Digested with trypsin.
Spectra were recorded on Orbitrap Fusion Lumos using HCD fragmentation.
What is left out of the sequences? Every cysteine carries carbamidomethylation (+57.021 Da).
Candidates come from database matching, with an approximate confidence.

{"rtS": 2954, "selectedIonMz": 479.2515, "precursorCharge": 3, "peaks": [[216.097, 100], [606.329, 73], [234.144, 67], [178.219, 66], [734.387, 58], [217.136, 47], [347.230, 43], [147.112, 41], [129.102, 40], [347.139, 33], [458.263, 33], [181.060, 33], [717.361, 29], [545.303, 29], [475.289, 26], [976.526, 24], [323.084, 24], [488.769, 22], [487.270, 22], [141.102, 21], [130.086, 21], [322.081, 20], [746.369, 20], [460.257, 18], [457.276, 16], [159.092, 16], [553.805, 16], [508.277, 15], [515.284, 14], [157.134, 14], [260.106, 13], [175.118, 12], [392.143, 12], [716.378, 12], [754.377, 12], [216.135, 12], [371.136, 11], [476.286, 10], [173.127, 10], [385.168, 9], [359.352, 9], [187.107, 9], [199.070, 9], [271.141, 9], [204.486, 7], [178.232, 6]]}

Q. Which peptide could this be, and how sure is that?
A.
1) SQMLK[+114.0429]QMQLSK - very strong, 99%

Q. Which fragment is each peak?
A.
mz,ion
129.102,y1-H2O
130.086,y1-NH3
147.112,y1
199.070,b2-NH3
216.097,b2
216.135,y2-H2O
234.144,y2
260.106,QM internal
347.139,b3
347.230,y3
457.276,y4-H2O
458.263,y4-NH3
475.289,y4
487.270,MLK[+114.0429] internal
488.769,y7^2
545.303,y8^2
606.329,y5
716.378,y6-H2O
717.361,y6-NH3
734.387,y6
976.526,y7